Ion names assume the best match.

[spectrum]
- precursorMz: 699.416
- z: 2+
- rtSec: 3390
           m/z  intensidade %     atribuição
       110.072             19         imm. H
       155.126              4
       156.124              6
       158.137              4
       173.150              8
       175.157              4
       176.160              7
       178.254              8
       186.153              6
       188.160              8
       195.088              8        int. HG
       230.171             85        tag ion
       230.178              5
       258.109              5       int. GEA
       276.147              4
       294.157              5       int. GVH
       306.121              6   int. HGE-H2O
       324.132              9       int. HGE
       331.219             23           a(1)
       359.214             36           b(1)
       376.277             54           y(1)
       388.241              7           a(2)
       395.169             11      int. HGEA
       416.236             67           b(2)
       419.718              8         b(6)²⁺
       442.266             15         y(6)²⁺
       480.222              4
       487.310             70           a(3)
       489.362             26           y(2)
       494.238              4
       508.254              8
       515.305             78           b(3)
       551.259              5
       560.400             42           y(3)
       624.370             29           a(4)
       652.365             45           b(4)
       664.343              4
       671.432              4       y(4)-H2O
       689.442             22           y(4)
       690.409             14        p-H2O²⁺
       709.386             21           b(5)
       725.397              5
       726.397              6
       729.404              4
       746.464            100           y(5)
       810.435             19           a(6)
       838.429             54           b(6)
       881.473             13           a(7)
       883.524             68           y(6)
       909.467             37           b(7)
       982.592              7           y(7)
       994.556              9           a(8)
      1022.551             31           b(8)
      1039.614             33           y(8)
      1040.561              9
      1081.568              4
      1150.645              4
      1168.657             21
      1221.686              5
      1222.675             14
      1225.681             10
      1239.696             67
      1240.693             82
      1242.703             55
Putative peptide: (+229.16)-EGVHGEALK(+229.16)
Confidence: 99%
Alternative assignments: -
Elemental formula: C56[13C]8H106N14[15N]2O18
Intensity explained: 74%
Bonds covered: 8 of 8
Source protein: Protein-glutamate methylesterase/protein-glutamine glutaminase (cheB, Q24T61)
Organism: Desulfitobacterium hafniense
Measured neutral mass: 1396.817 Da
Residues whose order the peaks leave open: none

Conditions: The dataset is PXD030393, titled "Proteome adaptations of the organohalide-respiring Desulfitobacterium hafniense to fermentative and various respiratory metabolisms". The sample was taken from Desulfitobacterium hafniense DCB-2. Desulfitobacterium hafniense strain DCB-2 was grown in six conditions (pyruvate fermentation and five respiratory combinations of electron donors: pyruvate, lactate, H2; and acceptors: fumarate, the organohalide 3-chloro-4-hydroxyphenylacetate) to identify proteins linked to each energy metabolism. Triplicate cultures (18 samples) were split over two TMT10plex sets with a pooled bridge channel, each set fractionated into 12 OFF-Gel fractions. Sample conditions: strain: DCB-2; material: cells; extract: OFF-Gel peptide fraction; fraction: 05. The proteins were cleaved with trypsin. The instrument was Orbitrap Fusion Lumos, and the fragmentation method was HCD.